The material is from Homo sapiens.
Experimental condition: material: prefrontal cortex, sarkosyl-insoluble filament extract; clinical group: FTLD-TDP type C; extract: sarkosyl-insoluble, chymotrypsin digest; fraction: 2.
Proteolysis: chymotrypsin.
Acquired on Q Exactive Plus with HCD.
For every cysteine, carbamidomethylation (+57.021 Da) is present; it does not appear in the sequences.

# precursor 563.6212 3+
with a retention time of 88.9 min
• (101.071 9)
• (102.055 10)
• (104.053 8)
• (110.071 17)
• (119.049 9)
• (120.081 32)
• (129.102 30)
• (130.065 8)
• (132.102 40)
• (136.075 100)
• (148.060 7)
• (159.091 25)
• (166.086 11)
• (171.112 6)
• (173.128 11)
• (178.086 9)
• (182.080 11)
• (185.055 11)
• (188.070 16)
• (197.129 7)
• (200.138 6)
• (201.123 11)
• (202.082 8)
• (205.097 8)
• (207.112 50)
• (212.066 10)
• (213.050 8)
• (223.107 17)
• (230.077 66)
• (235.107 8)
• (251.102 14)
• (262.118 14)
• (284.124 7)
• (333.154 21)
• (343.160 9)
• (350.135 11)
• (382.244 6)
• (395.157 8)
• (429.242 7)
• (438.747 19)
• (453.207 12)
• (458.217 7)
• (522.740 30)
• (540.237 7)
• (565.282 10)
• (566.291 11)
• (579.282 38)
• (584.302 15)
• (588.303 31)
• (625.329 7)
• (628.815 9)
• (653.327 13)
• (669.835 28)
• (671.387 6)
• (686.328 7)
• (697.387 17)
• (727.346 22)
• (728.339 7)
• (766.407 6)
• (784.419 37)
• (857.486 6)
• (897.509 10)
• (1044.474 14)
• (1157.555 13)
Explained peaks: y1+ +L 132.102; b2+ +AK 200.138; b9++ 458.217; b10+ +E 1044.474; b10++ 522.740; b11+ +L 1157.555; b11++ 579.282; b12++ +V 628.815; b13++ +D 686.328; b3-H2O++ 120.081; E immonium 102.055; H immonium 110.071; Y immonium 136.075
Proposed sequence: AKGHYTEGAELVDSVL
Assignment confidence: fairly high
Monoisotopic mass: 1687.8417 Da
Mass error: +0.0 ppm
Matched intensity: 31%
Bond coverage: 7 of 15
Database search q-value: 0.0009
Neutral mass: 1687.842 Da